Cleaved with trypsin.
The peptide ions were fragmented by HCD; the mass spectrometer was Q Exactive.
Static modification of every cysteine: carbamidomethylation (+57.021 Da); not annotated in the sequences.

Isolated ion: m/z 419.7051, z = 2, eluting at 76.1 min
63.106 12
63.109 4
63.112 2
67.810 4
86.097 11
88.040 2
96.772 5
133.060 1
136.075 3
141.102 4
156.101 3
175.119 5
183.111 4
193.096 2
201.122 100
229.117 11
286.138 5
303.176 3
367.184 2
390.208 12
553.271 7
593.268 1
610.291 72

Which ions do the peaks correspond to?
86.097 Imm-L/I | 88.040 a(1) | 136.075 Imm-Y | 175.119 y(1) | 201.122 a(2) | 229.117 b(2) | 286.138 b(3) | 303.176 y(3) | 390.208 y(4) | 553.271 y(5) | 610.291 y(6)

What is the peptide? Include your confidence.
DIGYSGAR
Certainty: 99%